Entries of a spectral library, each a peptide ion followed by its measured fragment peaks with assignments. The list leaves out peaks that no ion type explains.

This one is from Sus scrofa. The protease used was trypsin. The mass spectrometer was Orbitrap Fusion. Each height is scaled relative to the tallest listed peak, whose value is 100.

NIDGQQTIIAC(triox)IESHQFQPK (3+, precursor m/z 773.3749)
200.139:100 (a(2))
226.154:5 (y(2)-H2O)
228.134:16 (b(2))
244.166:52 (y(2))
301.115:5 (int. DGQ)
343.161:7 (b(3))
354.215:9 (y(3)-H2O)
355.198:6 (y(3)-NH3)
372.226:10 (y(3))
392.710:4 (y(6)++)
400.184:4 (b(4))
436.224:10 (y(7)++)
491.745:12 (y(8)-H2O++)
500.747:24 (y(8)++)
519.293:7 (y(4))
557.290:22 (y(9)++)
632.787:6 (y(10)++)
647.352:10 (y(5))
656.306:6 (b(6))
668.299:6 (y(11)++)
724.849:12 (y(12)++)
757.341:13 (b(7))
781.385:5 (y(13)++)
781.892:6 (y(13)++ iso1)
784.413:12 (y(6))
831.918:5 (y(14)++)
853.428:5 (y(7)-H2O)
870.424:8 (b(8))
871.442:27 (y(7))
886.928:4 (y(15)-H2O++)
887.440:10 (y(15)-NH3++)
1000.490:46 (y(8))
1113.573:12 (y(9))
1264.572:19 (y(10))
1335.607:19 (y(11))
1448.688:21 (y(12))
Conf.: high, 90%